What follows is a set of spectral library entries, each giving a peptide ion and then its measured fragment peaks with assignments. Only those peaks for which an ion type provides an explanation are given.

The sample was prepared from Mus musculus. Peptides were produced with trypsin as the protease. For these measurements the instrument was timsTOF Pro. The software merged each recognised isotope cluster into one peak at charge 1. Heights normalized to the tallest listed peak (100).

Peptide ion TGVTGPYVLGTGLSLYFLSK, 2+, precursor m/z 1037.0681
347.2254	3	y3
388.2191	4	a5
416.2098	7	b5
419.1915	2	internal TGPY
494.2956	6	y4
648.3336	2	a7
657.3513	5	y5
676.3317	7	b7
747.4001	6	a8
757.3860	3	b8-H2O
770.4413	3	y6
775.3963	24	b8
870.4703	3	b9-H2O
888.4822	16	b9
945.5075	3	b10
1027.5844	7	y9
1185.6553	20	y11
1298.7510	5	y12
1657.9261	13	y15
1714.9353	23	y16
1815.9865	4	y17
2073.1267	100	precursor
Certainty: very strong

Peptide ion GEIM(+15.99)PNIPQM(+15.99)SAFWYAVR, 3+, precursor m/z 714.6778
282.1412	5	b3-H2O
300.1496	9	b3
345.2226	12	y3
373.1496	8	internal PQM(+15.99)
447.1823	10	b4
544.2437	8	b5
637.8026	8	y10²⁺
640.2841	7	b6-H2O
694.3731	17	y5
733.8572	8	y12-H2O²⁺
743.3722	13	a7
771.3694	28	b7
791.3762	10	y13-NH3²⁺
839.9196	6	y14-NH3²⁺
841.4241	10	y6
1146.5291	19	y9
1371.6497	100	y11
Certainty: very strong

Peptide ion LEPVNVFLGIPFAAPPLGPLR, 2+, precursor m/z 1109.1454
410.2397	7	internal PVNV
442.2727	4	y4
553.3040	4	b5
557.3049	3	internal PVNVF
652.3636	36	b6
670.3940	6	internal PVNVFL
749.4689	59	y7
782.4015	5	b7-NH3
799.4324	15	b7
820.5053	18	y8
895.4841	7	b8-NH3
912.5195	26	b8
969.5358	12	b9
988.0897	6	y19²⁺
1082.6238	36	b10
1100.6440	5	precursor-NH3²⁺
1135.6628	86	y11
1305.7729	6	y13
2217.2869	100	precursor
Certainty: very strong

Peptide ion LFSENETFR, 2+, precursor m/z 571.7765
423.2342	8	y3
506.7284	11	y8-NH3²⁺
666.3166	31	y5
795.3672	14	y6
882.3958	100	y7
1029.4708	19	y8
Certainty: very strong